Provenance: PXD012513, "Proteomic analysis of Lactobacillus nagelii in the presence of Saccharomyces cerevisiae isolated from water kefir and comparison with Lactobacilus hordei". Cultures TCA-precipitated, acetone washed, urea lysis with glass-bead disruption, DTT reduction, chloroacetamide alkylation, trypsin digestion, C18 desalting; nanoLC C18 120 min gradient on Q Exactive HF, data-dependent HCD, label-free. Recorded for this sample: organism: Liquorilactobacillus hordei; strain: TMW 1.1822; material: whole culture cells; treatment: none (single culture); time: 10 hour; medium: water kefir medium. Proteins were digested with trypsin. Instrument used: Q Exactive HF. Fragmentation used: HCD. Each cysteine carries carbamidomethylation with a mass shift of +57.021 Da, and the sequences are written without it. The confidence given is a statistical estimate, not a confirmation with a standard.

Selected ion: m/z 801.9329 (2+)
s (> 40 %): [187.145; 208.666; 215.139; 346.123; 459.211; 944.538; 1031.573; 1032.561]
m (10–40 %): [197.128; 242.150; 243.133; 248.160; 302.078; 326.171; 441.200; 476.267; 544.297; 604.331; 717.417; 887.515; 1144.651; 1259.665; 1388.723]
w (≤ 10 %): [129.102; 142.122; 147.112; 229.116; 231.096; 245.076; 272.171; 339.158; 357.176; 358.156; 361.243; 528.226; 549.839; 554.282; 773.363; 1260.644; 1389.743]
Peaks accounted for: 147.112 = y1; 248.160 = y2; 361.243 = y3; 476.267 = y4; 604.331 = y5; 717.417 = y6; 887.515 = y8; 944.538 = y9; 1031.573 = y10; 1144.651 = y11; 1259.665 = y12; 1388.723 = y13; 215.139 = b2; 459.211 = b4; 773.363 = b8; 129.102 = y1-H2O; 197.128 = b2-H2O; 326.171 = b3-H2O; 441.200 = b4-H2O; 554.282 = b5-H2O; 187.145 = a2; 229.116 = internal DL; 231.096 = internal TE; 242.150 = internal LQ; 245.076 = internal ED; 346.123 = internal TED; 357.176 = internal LQD; 358.156 = internal EDL
Rank 1: ITEDLSGGILQDITK - very strong
Mods: none | Chemical formula: C69H119N17O26 | Calculated monoisotopic mass: 1601.8512 Da | Bonds covered: 13 of 14 | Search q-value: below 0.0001 | From protein: PTS mannose family transporter subunit IID (BSQ49_11155, A0A3S6QRF2) | Location: 169-183 | Protein's organism: Liquorilactobacillus hordei | Observed mass: 1601.851 Da | Order not shown by the fragments: I1-T2